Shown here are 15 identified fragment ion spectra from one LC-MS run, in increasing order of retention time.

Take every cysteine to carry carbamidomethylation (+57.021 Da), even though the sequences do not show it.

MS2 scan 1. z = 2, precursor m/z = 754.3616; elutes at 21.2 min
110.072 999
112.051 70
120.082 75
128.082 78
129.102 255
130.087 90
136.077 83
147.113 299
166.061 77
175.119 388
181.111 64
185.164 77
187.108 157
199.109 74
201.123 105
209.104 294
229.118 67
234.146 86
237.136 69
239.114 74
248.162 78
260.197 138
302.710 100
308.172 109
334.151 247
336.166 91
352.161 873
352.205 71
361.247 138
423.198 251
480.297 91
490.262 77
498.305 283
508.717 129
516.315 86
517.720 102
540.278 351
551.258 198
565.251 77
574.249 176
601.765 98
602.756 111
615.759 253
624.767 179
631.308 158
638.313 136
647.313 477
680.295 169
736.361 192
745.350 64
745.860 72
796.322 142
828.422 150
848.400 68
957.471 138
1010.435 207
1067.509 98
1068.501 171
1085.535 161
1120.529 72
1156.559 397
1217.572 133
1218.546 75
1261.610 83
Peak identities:
y1 +K 147.11
y2 +L 260.20
y3 +T 361.25
y4 +H 498.31
y8 828.42
y9 +E 957.47
y10 +Q 1085.54
y11 +A 1156.56
y12 2+ +H 647.31
b3 +DVH 352.16
b4 +A 423.20
b5 +Q 551.26
b6 +E 680.30
b10 1010.44
b11 2+ +H 574.25
b12 2+ +T 624.77
y1-H2O 129.10
y1-NH3 130.09
y4-H2O 480.30
y10-H2O 1067.51
y10-NH3 1068.50
y12-H2O 2+ 638.31
b3-H2O 334.15
b12-H2O 2+ 615.76
a2 187.11
prec-H2O 2+ 745.35
prec-NH3 2+ 745.86
internal HA-CO 181.11
internal HA 209.10
internal VH 237.14
internal HT 239.11
internal VHA 308.17
H immonium 110.07
Suggested sequence: DVHAQESGADHTLK (99%)
Theoretical neutral mass: 1506.7063 Da; Intensity explained: 68%

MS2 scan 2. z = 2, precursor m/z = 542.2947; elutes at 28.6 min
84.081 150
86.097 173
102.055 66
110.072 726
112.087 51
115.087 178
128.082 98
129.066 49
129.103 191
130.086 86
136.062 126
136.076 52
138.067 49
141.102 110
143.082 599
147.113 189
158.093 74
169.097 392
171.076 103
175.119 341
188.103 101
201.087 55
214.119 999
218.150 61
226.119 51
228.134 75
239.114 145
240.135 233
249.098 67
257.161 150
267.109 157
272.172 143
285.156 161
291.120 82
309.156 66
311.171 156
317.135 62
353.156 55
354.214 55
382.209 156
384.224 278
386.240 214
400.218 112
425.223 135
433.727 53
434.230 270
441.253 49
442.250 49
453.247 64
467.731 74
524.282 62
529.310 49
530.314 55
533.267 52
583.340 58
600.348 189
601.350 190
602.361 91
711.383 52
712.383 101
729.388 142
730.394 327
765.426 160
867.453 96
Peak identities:
y1 +R 175.12
y7 2+ 400.22
b2 +NV 214.12
b3 +A 285.16
b4 +P 382.21
y1-NH3 158.09
a3 257.16
a4 354.21
internal APG 226.12
L/I immonium 86.10
E immonium 102.06
R-NH3 immonium 112.09
Suggested sequence: NVAPGEVEIR (90%)
Theoretical neutral mass: 1082.5720 Da; Intensity explained: 24%

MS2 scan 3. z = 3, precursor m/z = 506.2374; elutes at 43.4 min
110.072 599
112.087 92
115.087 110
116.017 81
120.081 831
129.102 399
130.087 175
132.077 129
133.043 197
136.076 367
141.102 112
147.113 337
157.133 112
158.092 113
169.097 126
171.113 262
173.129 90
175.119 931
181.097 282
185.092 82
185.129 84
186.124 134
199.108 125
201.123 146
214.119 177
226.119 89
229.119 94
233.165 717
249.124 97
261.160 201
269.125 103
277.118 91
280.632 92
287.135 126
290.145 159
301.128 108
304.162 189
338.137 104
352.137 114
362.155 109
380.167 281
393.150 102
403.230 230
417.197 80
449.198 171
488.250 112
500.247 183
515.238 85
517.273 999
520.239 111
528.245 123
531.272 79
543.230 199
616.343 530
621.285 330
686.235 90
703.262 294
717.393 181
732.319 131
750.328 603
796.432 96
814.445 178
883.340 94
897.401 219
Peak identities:
y1 +R 175.12
y2 +E 304.16
y3 +V 403.23
y4 +N 517.27
y5 +V 616.34
y6 +T 717.39
y7 +P 814.45
b3 +NQH 380.17
b4 +Y 543.23
b5 +C 703.26
b5 2+ 352.14
y1-NH3 158.09
y2-NH3 287.14
y4-NH3 500.25
y7-H2O 796.43
b3-H2O 362.16
b5-NH3 686.24
a4 515.24
internal PT-CO 171.11
internal TV-CO 173.13
internal PT-H2O 181.10
internal VN-CO 186.12
internal PT 199.11
internal TV 201.12
internal VN 214.12
internal VE 229.12
internal HY 301.13
H immonium 110.07
R-NH3 immonium 112.09
C(cam) immonium 133.04
Y immonium 136.08
Suggested sequence: NQHYCPTVNVER (99%)
Theoretical neutral mass: 1515.6889 Da; Intensity explained: 54%

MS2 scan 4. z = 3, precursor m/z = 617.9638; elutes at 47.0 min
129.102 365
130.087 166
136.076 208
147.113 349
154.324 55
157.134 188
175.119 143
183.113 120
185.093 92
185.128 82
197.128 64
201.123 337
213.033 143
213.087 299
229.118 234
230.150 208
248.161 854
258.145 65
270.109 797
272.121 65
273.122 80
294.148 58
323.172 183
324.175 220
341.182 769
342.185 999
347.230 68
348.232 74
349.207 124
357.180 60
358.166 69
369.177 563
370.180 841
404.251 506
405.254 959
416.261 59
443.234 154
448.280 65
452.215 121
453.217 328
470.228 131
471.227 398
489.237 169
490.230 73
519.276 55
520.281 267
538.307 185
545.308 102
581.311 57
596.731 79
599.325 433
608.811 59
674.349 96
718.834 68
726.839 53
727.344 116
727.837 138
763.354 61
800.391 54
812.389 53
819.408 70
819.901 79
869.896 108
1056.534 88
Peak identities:
y1 +K 147.11
y2 +T 248.16
y3 +T 349.21
y4 +V 448.28
y10 1056.53
y15 2+ 812.39
y16 2+ +D 869.90
b2 +LD 229.12
y1-H2O 129.10
y1-NH3 130.09
y2-H2O 230.15
a2 201.12
Suggested sequence: LDDSEHVHDADAVVTTK (90%)
Theoretical neutral mass: 1850.8646 Da; Intensity explained: 21%

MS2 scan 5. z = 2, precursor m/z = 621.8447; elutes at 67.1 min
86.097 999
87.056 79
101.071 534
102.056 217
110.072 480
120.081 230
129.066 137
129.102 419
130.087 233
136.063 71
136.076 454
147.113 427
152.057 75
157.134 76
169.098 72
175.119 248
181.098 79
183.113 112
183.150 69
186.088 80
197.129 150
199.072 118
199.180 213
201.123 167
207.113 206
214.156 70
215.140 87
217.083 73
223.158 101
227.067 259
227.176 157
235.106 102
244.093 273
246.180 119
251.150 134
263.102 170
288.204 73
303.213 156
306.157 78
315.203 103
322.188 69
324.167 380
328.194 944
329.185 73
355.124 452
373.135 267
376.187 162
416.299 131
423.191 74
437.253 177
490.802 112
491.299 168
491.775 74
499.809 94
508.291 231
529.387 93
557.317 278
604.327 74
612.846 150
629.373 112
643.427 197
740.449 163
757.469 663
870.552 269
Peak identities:
y1 +K 147.11
y2 +R 303.21
y3 +L 416.30
y4 +L 529.39
y5 +N 643.43
y6 +N 757.47
y7 +I 870.55
y8 2+ +Q 499.81
y9 2+ +D 557.32
b3 +EDQ 373.14
y1-H2O 129.10
y1-NH3 130.09
y6-NH3 740.45
y8-NH3 2+ 491.30
b2-H2O 227.07
b3-H2O 355.12
a1 102.06
a2 217.08
L/I immonium 86.10
N immonium 87.06
Q immonium 101.07
Suggested sequence: EDQINNLLRK (99%)
Theoretical neutral mass: 1241.6728 Da; Intensity explained: 46%

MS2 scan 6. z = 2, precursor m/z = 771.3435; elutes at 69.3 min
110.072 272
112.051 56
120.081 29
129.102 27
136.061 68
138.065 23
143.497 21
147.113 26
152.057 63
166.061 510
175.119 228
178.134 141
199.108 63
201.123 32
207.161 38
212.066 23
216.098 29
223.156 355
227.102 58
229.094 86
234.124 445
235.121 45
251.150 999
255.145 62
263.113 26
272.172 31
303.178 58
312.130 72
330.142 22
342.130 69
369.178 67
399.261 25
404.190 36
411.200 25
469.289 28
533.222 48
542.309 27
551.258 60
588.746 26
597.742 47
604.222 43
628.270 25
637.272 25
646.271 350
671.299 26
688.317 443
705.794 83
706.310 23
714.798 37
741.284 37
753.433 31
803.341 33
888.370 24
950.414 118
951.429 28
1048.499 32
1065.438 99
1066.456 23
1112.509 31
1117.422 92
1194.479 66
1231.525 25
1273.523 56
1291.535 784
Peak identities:
y1 +R 175.12
y3 +ND 404.19
y4 +F 551.26
y5 +H 688.32
y6 +D 803.34
y7 +F 950.41
y8 +D 1065.44
y8 2+ 533.22
y9 +E 1194.48
y9 2+ 597.74
y10 +P 1291.54
y10 2+ 646.27
y11 2+ +H 714.80
b2 +LH 251.15
y9-H2O 2+ 588.75
y10-H2O 1273.52
y10-H2O 2+ 637.27
y11-H2O 2+ 705.79
a2 223.16
internal PE-CO 199.11
internal PE 227.10
internal HP 235.12
internal PED 342.13
internal PEDFD 604.22
internal PEDFDH 741.28
H immonium 110.07
F immonium 120.08
Suggested sequence: LHPEDFDHFNDR (99%)
Theoretical neutral mass: 1540.6695 Da; Intensity explained: 65%

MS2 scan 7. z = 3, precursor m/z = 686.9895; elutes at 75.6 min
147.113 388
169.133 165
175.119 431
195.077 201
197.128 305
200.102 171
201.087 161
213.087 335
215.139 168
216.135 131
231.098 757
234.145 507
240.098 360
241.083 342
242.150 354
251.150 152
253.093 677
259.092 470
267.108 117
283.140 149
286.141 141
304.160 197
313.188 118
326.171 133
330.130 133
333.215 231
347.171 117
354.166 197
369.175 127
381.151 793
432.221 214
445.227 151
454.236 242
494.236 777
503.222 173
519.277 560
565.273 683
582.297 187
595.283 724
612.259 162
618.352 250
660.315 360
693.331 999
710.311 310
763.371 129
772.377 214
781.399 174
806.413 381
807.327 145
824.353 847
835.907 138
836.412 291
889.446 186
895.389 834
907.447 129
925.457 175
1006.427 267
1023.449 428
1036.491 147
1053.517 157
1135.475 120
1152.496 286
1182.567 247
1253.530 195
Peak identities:
y1 +R 175.12
y2 +E 304.16
y3 +Q 432.22
y4 +Y 595.28
y5 +D 710.31
y6 +N 824.35
y7 +A 895.39
y8 +Q 1023.45
y9 +E 1152.50
y10 +T 1253.53
b2 +DH 253.09
b3 +Q 381.15
b4 +I 494.24
b5 +A 565.27
b5 2+ 283.14
b6 +Q 693.33
b6 2+ 347.17
b7 +L 806.41
b8 2+ +T 454.24
y6-NH3 807.33
y8-NH3 1006.43
y8-H2O 2+ 503.22
y9-NH3 1135.48
b8-H2O 889.45
b8-H2O 2+ 445.23
internal LT-H2O 197.13
internal AQ 200.10
internal TE-H2O 213.09
internal LT 215.14
internal TE 231.10
internal QI 242.15
internal QIA 313.19
Suggested sequence: DHQIAQLTEQANDYQER (99%)
Theoretical neutral mass: 2057.9403 Da; Intensity explained: 63%

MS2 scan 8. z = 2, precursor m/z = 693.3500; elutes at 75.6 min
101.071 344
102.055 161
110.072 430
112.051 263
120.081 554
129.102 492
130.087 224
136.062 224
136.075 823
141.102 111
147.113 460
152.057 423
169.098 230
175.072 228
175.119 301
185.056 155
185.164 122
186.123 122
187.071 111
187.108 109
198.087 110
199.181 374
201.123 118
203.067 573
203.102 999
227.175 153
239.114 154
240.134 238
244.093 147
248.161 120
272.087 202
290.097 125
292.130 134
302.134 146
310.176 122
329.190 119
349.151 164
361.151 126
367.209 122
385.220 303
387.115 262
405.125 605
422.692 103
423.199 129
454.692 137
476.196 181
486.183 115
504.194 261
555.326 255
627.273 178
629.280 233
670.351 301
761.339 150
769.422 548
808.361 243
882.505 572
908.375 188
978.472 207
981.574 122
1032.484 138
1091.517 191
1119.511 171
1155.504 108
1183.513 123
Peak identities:
y1 +K 147.11
y2 +T 248.16
y3 +H 385.22
y5 +GL 555.33
y6 +D 670.35
y7 +V 769.42
y8 +I 882.51
y9 +V 981.57
b2 +DS 203.07
b3 +S 290.10
b4 +D 405.13
b5 +V 504.19
y1-H2O 129.10
y1-NH3 130.09
y3-H2O 367.21
b2-H2O 185.06
b3-H2O 272.09
b4-H2O 387.12
b5-H2O 486.18
a2 175.07
a5 476.20
internal SDV 302.13
internal DGLH 423.20
H immonium 110.07
Suggested sequence: DSSDVIVDGLHTK (99%)
Theoretical neutral mass: 1384.6834 Da; Intensity explained: 43%

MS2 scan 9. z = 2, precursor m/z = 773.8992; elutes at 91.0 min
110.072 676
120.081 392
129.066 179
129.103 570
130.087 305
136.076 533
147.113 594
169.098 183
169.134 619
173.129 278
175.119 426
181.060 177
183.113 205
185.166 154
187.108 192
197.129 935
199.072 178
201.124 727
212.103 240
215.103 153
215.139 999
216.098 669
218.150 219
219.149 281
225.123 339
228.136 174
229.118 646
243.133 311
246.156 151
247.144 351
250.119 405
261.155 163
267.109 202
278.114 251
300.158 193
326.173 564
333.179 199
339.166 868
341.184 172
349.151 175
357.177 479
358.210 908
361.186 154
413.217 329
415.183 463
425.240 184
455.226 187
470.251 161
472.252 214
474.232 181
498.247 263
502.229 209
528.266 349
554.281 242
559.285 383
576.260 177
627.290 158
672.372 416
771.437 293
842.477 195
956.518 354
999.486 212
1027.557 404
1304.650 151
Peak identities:
y1 +K 147.11
y2 +N 261.16
y3 +P 358.21
y4 +N 472.25
y5 +S 559.29
y6 +L 672.37
y7 +V 771.44
y8 +A 842.48
y9 +N 956.52
y10 +A 1027.56
y12 +NY 1304.65
b2 +EI 243.13
b3 +N 357.18
y1-H2O 129.10
y1-NH3 130.09
y3-NH3 341.18
y4-NH3 455.23
y9-NH3 2+ 470.25
b2-H2O 225.12
b3-H2O 339.17
b4-H2O 502.23
a2 215.14
internal NYA 349.15
Y immonium 136.08
Suggested sequence: EINYANAVLSNPNK (99%)
Theoretical neutral mass: 1545.7787 Da; Intensity explained: 42%

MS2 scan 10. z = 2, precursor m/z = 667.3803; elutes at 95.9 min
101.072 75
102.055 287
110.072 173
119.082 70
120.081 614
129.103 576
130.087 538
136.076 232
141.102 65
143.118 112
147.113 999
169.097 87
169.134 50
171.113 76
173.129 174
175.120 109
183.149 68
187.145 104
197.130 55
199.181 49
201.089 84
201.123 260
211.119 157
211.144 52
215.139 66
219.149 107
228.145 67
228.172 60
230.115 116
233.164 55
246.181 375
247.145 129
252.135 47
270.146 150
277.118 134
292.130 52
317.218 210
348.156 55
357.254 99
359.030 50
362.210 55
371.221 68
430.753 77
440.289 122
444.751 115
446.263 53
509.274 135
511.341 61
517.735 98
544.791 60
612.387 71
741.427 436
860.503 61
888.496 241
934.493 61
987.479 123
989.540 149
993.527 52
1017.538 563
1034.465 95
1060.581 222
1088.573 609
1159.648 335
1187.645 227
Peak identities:
y1 +K 147.11
y2 +V 246.18
y3 +A 317.22
y4 +E 446.26
y9 993.53
b2 +AR 228.15
b5 +LGL 511.34
b6 +T 612.39
b7 +E 741.43
b7 2+ 371.22
b8 +F 888.50
b8 2+ 444.75
b9 +E 1017.54
b9 2+ 509.27
b10 +A 1088.57
b10 2+ 544.79
b11 +V 1187.65
y1-H2O 129.10
y1-NH3 130.09
y2-H2O 228.17
b2-NH3 211.12
b7-H2O 2+ 362.21
a8 860.50
a9 989.54
a10 1060.58
a11 1159.65
internal LG-CO 143.12
internal LG 171.11
internal LT-CO 187.15
internal LT-H2O 197.13
internal EA 201.09
internal LT 215.14
internal EF 277.12
internal FEA 348.16
E immonium 102.06
F immonium 120.08
Suggested sequence: ARLGLTEFEAVK (99%)
Theoretical neutral mass: 1332.7402 Da; Intensity explained: 74%

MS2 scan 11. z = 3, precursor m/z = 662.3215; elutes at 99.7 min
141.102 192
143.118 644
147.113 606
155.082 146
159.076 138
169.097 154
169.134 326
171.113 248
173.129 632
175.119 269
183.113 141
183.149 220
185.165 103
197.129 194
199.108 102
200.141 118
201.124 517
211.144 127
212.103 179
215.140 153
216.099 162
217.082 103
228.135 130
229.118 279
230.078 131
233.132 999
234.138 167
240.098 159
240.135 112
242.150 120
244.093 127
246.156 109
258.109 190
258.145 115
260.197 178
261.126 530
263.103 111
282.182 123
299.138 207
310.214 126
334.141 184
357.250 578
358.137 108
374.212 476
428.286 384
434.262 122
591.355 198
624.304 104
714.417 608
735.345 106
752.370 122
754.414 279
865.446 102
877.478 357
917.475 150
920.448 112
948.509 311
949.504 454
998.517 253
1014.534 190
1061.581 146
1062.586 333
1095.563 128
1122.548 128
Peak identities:
y1 +K 147.11
y2 +I 260.20
y3 +P 357.25
y4 +A 428.29
y5 +Y 591.36
y6 +Y 754.41
y7 +Y 917.48
y8 +P 1014.53
b2 +GI 171.11
a2 143.12
internal API 282.18
internal NDQ 358.14
Suggested sequence: GINDQASNNGPYYYAPIK (99%)
Theoretical neutral mass: 1983.9327 Da; Intensity explained: 24%

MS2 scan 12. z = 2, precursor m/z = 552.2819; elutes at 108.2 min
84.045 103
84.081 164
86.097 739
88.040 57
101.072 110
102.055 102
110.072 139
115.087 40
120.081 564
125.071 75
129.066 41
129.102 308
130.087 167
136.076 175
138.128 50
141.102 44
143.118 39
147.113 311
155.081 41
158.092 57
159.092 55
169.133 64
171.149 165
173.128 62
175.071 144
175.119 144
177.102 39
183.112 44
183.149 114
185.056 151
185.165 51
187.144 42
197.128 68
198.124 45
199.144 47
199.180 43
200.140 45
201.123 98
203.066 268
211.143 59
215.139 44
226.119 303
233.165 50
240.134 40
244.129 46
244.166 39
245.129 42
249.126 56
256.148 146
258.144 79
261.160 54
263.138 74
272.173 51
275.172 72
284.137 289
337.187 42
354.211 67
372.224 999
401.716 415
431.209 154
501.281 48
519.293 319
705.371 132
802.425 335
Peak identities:
y1 +K 147.11
y2 +Q 275.17
y3 +P 372.22
y4 +F 519.29
y5 +W 705.37
y6 +P 802.43
y6 2+ 401.72
b2 +DS 203.07
y1-H2O 129.10
y1-NH3 130.09
y2-NH3 258.14
y3-H2O 354.21
y4-H2O 501.28
b2-H2O 185.06
a1 88.04
a2 175.07
internal VP-CO 169.13
internal VP 197.13
internal PQ-CO 198.12
internal PQ 226.12
internal FP 245.13
internal PW 284.14
internal PWF 431.21
Q-NH3 immonium 84.05
K-NH3 immonium 84.08
Q immonium 101.07
F immonium 120.08
W immonium 159.09
Suggested sequence: DSVPWFPQK (99%)
Theoretical neutral mass: 1102.5447 Da; Intensity explained: 65%

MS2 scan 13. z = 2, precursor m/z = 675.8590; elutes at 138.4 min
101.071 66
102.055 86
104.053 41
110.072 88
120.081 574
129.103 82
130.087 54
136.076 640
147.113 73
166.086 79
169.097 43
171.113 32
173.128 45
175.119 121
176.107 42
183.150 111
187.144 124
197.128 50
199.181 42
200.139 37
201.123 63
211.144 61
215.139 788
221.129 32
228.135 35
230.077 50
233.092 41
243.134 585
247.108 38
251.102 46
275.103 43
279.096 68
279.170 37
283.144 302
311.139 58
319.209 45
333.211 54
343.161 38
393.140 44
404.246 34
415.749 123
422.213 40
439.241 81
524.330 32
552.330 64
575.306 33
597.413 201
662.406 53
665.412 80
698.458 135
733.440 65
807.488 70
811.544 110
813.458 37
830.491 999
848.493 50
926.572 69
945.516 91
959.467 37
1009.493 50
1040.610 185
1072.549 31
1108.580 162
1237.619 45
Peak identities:
y1 +F 166.09
y2 +L 279.17
y5 +NRL 662.41
y6 +A 733.44
y7 +P 830.49
y7 2+ 415.75
y8 +D 945.52
y9 +Y 1108.58
y10 +E 1237.62
b2 +LE 243.13
b8 959.47
b9 +L 1072.55
y7-NH3 813.46
a2 215.14
internal PA 169.10
internal YD-CO 251.10
internal YD 279.10
internal PANR 439.24
internal PANRL 552.33
internal PANRLL 665.41
E immonium 102.06
F immonium 120.08
Y immonium 136.08
Suggested sequence: LEYDPANRLLF (99%)
Theoretical neutral mass: 1349.6980 Da; Intensity explained: 62%
Likely also present: FYNDLTPILVR [z=2] - y1 175.12, b2 311.14, y5 597.41, y6 698.46, y7 811.54, y8 926.57, y9 1040.61

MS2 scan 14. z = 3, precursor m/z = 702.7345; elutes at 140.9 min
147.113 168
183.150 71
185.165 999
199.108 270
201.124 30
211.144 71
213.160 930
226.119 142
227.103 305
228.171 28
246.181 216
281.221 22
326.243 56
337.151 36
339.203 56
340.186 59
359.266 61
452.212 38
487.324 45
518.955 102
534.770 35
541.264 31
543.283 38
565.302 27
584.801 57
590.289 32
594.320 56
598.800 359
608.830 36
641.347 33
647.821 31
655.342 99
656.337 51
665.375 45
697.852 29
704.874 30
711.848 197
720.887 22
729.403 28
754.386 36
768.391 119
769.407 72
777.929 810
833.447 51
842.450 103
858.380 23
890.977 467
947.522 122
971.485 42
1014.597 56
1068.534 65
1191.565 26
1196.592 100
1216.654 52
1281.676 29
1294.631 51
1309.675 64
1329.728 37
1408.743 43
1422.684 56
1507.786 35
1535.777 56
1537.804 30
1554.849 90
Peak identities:
y1 +K 147.11
y2 +V 246.18
y3 +I 359.27
y4 +Q 487.32
y8 1014.60
y10 +SD 1216.65
y10 2+ 608.83
y11 +I 1329.73
y11 2+ 665.38
y12 2+ +Q 729.40
y13 +P 1554.85
y13 2+ 777.93
y14 2+ +E 842.45
y15 2+ +P 890.98
y15 3+ 594.32
y16 2+ +L 947.52
b2 +LV 213.16
b3 +L 326.24
y2-H2O 228.17
y12-NH3 2+ 720.89
y14-H2O 2+ 833.45
a2 185.17
internal LP-CO 183.15
internal PE-CO 199.11
internal IS 201.12
internal LP 211.14
internal PQ 226.12
internal PE 227.10
internal PQI 339.20
internal LPE 340.19
internal PEPQ 452.21
internal PQISD 541.26
internal PEPQI 565.30
Suggested sequence: LVLPEPQISDRELEQIVK (99%)
Theoretical neutral mass: 2105.1732 Da; Intensity explained: 74%

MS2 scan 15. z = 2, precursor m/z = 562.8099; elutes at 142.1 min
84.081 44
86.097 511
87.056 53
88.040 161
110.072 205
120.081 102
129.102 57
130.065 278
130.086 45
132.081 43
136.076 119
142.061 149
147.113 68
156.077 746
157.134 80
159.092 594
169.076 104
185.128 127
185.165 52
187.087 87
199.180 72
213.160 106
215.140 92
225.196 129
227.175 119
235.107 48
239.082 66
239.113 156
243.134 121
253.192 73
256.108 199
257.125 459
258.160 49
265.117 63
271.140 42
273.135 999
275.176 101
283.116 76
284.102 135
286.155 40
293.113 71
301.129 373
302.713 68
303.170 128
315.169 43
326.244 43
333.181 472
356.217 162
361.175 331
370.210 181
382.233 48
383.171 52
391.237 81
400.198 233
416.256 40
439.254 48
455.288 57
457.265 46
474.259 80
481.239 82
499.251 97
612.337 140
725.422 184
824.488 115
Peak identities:
y1 +H 156.08
y2 +T 257.13
y3 +L 370.21
y4 +E 499.25
y5 +L 612.34
y6 +L 725.42
y7 +V 824.49
b2 +NW 301.13
b3 +V 400.20
y2-H2O 239.11
y4-H2O 481.24
b2-H2O 283.12
b2-NH3 284.10
b3-NH3 383.17
a1 87.06
a2 273.14
internal VL-CO 185.17
internal LL-CO 199.18
internal VL 213.16
internal LT 215.14
internal LL 227.18
internal LE 243.13
internal WV-CO 258.16
internal WV 286.16
internal VLL 326.24
internal LLE 356.22
internal VLLE 455.29
internal LELT 457.27
L/I immonium 86.10
H immonium 110.07
W immonium 159.09
Suggested sequence: NWVLLELTH (99%)
Theoretical neutral mass: 1123.6026 Da; Intensity explained: 64%

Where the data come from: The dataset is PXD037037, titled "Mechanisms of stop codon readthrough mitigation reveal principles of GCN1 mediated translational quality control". Species listed for the study: Caenorhabditis elegans and Homo sapiens. The digest was prepared with trypsin. Instrument and fragmentation method: Q Exactive HF, HCD.